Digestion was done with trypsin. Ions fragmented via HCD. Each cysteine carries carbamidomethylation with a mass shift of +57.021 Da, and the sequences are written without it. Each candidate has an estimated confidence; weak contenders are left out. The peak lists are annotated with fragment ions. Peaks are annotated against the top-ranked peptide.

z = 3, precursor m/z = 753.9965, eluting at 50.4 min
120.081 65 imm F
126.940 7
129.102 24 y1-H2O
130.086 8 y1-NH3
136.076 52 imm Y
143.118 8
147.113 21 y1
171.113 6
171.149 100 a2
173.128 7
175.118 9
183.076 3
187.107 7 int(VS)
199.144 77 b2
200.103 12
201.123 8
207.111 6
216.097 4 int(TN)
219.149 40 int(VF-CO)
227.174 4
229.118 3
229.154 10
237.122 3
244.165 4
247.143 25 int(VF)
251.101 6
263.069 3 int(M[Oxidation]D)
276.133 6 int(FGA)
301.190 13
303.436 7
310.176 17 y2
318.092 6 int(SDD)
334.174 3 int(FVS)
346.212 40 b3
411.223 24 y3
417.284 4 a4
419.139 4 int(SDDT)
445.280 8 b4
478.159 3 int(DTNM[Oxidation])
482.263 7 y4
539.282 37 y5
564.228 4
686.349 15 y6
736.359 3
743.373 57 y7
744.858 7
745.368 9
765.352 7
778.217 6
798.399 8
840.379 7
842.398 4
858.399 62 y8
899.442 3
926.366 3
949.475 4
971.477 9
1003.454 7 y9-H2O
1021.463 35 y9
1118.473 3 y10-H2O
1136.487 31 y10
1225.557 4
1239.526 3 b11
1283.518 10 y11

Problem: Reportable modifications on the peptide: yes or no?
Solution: Yes, namely oxidation on M10.

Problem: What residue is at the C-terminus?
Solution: K, that is, lysine.

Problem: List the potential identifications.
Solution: VVFVSDDTNM[Oxidation]DYDGFGATYK (prob. 99%)